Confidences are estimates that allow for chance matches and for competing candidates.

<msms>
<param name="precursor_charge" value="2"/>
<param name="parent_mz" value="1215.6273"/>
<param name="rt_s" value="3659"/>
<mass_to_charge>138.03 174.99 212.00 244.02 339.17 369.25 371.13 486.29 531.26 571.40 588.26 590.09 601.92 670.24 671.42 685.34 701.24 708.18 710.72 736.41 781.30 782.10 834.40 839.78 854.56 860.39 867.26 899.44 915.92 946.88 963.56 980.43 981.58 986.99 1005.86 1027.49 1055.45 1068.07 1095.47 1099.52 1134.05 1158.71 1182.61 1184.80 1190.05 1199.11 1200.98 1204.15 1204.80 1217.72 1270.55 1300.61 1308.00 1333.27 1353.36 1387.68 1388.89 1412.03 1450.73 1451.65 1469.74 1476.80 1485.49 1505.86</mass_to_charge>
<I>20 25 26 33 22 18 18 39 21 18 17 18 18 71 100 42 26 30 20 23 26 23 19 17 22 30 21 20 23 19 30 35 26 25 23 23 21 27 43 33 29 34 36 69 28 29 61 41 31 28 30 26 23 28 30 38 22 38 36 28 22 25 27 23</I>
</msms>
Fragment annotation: y1 at 174.99, y6 at 670.24, b7 at 685.34, y8 at 899.44, b10-NH3 at 963.56, b10 at 980.43, b10 M+1 at 981.58, b13-NH3 at 1270.55, y12 at 1353.36, y13 at 1450.73, y13 M+1 at 1451.65
Peptide matches: {"AKPSSVDPVVPPIPM(+15.99)NDPPPGFR": "90%"}
PTMs: oxidation on M15; Chemical formula: C110H172N28O32S; Precursor mass error: -0.5 ppm; Share of listed intensity explained: 20%; Bond coverage: 6 of 22; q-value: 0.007; Source protein: Pyruvate carboxylase (LOC108715122, A0A1L8GCZ4); Position in protein: 520-542

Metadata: The origin of the sample is Xenopus laevis. Recorded for this sample: material: egg extract; extract: biotinylated H3.3 N-terminal tail peptide pull-down, streptavidin beads. The digestion used trypsin. Tandem mass spectra were obtained on Orbitrap Fusion by means of HCD fragmentation. Fragment masses are of low resolution, good to about 0.5 m/z.